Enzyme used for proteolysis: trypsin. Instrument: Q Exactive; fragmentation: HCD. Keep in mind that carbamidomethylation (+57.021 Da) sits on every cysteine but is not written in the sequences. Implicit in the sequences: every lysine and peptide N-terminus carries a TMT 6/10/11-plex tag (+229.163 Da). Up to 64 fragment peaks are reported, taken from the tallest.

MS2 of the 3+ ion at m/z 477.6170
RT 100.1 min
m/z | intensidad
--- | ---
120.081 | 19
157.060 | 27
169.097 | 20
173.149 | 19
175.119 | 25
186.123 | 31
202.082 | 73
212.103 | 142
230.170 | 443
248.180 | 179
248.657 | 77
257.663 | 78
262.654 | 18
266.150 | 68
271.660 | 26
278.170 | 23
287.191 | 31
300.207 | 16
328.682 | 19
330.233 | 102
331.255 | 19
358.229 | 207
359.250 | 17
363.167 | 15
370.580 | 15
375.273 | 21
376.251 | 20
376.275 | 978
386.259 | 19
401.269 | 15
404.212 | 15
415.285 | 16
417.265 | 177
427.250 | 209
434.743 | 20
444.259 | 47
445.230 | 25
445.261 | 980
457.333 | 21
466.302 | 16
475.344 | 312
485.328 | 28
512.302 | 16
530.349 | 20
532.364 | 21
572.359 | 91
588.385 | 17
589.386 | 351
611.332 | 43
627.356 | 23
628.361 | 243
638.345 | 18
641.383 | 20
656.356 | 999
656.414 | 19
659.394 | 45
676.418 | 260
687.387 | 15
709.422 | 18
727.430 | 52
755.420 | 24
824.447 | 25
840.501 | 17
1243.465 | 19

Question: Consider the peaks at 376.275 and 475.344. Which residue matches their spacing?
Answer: Taking the difference yields 99.069, in agreement with valine (V), residue mass 99.068.

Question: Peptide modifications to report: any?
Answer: No, nothing to report.

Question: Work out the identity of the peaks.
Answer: internal SN = 202.082, internal PN = 212.103, intact tag = 230.170, b1 = 287.191, a2 = 330.233, b2 = 358.229, y1-NH3 = 359.250, y1 = 376.275, a3 = 417.265, b3-H2O = 427.250, b3 = 445.261, y2-H2O = 457.333, y2 = 475.344, y3-NH3 = 572.359, y3 = 589.386, a5 = 628.361, b5-H2O = 638.345, b5 = 656.356, y4-NH3 = 659.394, y4 = 676.418, a6 = 727.430, b6 = 755.420, b7-H2O = 824.447

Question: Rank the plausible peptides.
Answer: GASPNVSNVK
ID confidence: confident
Other possibilities: none found

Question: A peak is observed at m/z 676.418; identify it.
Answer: m/z 676.418, ion y4, the last 4 residues (SNVK), charge 1+.

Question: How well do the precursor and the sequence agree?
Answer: Against the calculated m/z of 477.6171, the error is -0.2 ppm.